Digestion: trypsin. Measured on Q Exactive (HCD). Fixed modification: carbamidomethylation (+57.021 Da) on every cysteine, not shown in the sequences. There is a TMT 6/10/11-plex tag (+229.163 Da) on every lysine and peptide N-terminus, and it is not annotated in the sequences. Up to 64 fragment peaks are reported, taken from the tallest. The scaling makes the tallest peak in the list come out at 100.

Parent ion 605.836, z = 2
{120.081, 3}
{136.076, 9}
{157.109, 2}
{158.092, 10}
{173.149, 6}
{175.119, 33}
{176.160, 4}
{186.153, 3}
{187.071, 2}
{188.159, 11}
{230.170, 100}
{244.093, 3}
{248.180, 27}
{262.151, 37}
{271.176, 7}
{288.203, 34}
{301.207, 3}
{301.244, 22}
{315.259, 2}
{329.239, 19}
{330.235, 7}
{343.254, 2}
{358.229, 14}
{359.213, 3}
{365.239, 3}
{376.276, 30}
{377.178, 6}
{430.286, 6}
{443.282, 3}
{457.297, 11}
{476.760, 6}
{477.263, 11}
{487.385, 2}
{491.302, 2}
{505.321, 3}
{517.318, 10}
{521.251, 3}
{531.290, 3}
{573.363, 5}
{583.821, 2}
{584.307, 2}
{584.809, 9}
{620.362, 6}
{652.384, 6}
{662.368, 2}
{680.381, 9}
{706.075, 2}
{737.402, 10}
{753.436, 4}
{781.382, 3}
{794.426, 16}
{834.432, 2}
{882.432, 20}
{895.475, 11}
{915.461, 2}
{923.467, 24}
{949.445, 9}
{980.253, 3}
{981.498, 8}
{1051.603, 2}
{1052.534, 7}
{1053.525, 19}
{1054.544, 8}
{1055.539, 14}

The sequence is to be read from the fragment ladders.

The precursor, m/z 605.836 with charge state 2+, has neutral mass 1209.657 Da.

In the y series, reading runs from the C-terminus and begins at water plus a proton (19.018):
y1 175.119: +156.101 = R
y2 288.203: +113.084 = L/I
y(n) 531.290: +243.087 = a gap (could be D + Q, or E + N, or G + W, in either order)
y(n) 781.382: +250.092 = a gap (could be S + Y, in either order)
y(n) 882.432: +101.050 = T
Interval from the last y ion to the full peptide (MH+): 328.23 = V with the terminal +229.16

Reading the b ions from the N-terminus, with a proton (1.007) as the start:
b1 329.239: +328.232 = V with the terminal +229.16
b2 430.286: +101.047 = T
b3 517.318: +87.032 = S
b4 680.381: +163.063 = Y
b5 737.402: +57.021 = G
b6 794.426: +57.024 = G
b7 923.467: +129.041 = E
Subtracting water and the last b ion from MH+: 269.19 = a gap (could be L/I + R, in either order)

matched_peptide = VTSYGGELR; calculated_mass = 1209.656 Da. The masses do not tell L from I, so that choice is not read from the ladders.

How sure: very high, 99%
Peak identities: immonium Y at 136.076 | y1-H2O at 157.109 | y1-NH3 at 158.092 | y1 at 175.119 | cleaved tag at 230.170 | GGE internal at 244.093 | y2-NH3 at 271.176 | y2 at 288.203 | a1 at 301.244 | b1 at 329.239 | b2 at 430.286 | b3 at 517.318 | y5 at 531.290 | a4 at 652.384 | b4-H2O at 662.368 | b4 at 680.381 | b5 at 737.402 | y7 at 781.382 | b6 at 794.426 | y8 at 882.432 | a7 at 895.475 | b7 at 923.467